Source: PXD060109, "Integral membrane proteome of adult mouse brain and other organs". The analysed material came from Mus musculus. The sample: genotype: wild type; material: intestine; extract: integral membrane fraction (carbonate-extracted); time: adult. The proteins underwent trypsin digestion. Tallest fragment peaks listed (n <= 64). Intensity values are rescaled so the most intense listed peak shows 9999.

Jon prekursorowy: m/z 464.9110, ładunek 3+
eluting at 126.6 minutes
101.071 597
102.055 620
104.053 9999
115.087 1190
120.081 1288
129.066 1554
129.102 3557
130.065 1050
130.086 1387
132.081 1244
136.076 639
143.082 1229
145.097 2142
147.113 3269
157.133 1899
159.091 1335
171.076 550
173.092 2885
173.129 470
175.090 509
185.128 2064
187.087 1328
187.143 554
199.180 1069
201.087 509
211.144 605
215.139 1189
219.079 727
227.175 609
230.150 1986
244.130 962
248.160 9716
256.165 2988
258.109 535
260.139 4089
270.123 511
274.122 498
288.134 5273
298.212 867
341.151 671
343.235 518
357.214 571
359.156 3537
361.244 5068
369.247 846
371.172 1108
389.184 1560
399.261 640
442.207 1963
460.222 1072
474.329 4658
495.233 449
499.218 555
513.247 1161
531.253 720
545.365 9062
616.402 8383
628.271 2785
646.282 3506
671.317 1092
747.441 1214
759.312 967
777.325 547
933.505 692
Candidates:
1. TWTAADMAALITK | 99%
PTMs: none; Elemental formula: C62H101N15O19S; Mass error: -0.5 ppm; Matched intensity: 88%; Bond coverage: 11 of 12; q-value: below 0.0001
Fragment ions:
104.053 → imm. M
115.087 → AA-CO internal
129.102 → y(1)-H2O
130.086 → y(1)-NH3
143.082 → AA internal
145.097 → TA-CO internal
147.113 → y(1)
157.133 → AL-CO internal
159.091 → imm. W
173.092 → TA internal
185.128 → AL internal
187.143 → IT-CO internal
199.180 → LI-CO internal
215.139 → IT internal
227.175 → LI internal
230.150 → y(2)-H2O
244.130 → TAA internal
248.160 → y(2)
256.165 → AAL internal
258.109 → AAD internal
260.139 → a(2)
270.123 → b(2)-H2O
274.122 → MAA internal
288.134 → b(2)
298.212 → ALI internal
343.235 → y(3)-H2O
359.156 → TAAD internal
361.244 → y(3)
369.247 → AALI internal
371.172 → b(3)-H2O
389.184 → b(3)
399.261 → ALIT internal
442.207 → b(4)-H2O
460.222 → b(4)
474.329 → y(4)
513.247 → b(5)-H2O
531.253 → b(5)
545.365 → y(5)
616.402 → y(6)
628.271 → b(6)-H2O
646.282 → b(6)
747.441 → y(7)
759.312 → b(7)-H2O
777.325 → b(7)
933.505 → y(9)